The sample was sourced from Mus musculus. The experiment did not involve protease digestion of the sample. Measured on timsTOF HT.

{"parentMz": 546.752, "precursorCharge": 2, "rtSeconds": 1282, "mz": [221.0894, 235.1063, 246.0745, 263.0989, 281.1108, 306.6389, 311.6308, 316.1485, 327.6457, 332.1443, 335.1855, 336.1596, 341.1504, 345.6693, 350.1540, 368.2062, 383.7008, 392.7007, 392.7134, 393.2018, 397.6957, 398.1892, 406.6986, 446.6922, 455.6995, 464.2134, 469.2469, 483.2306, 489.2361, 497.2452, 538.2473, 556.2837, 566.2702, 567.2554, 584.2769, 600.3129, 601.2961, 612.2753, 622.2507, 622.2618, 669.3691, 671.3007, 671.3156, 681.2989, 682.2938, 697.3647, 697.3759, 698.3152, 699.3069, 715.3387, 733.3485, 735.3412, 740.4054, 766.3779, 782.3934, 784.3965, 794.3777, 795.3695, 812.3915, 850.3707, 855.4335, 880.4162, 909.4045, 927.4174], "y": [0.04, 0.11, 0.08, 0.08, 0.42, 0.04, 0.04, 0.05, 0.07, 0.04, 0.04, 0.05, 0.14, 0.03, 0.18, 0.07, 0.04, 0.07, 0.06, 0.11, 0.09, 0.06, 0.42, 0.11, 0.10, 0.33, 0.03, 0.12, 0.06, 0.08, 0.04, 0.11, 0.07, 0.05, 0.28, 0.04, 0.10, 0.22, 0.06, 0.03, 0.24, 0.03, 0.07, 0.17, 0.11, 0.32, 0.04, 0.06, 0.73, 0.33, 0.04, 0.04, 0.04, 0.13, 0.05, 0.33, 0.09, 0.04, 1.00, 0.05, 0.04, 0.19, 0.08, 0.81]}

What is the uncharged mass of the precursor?
1091.489 Da, obtained as 2 × (m/z − 1.00728).

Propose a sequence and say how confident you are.
DPNRESLDF (high, 99%)

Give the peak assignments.
281.1108 is y2, 766.3779 is y6, 880.4162 is y7, 489.2361 is y8²⁺, 483.2306 is b4, 612.2753 is b5, 306.6389 is b5²⁺, 699.3069 is b6, 350.1540 is b6²⁺, 812.3915 is b7, 406.6986 is b7²⁺, 927.4174 is b8, 464.2134 is b8²⁺, 263.0989 is y2-H2O, 681.2989 is b6-H2O, 341.1504 is b6-H2O²⁺, 794.3777 is b7-H2O, 795.3695 is b7-NH3, 397.6957 is b7-H2O²⁺, 398.1892 is b7-NH3²⁺, 909.4045 is b8-H2O, 455.6995 is b8-NH3²⁺, 584.2769 is a5, 671.3156 is a6, 784.3965 is a7, 538.2473 is parent-NH3²⁺, 316.1485 is int(SLD), 368.2062 is int(PNR), 497.2452 is int(PNRE), 697.3647 is int(PNRESL)

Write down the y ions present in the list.
y2, y6, y7 and y8.

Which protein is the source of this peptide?
Islet amyloid polypeptide (Iapp, P12968), residues 82 to 90.

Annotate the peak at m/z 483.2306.
The signal at m/z 483.2306 corresponds to b4, namely the first 4 residues (DPNR), charge 1+.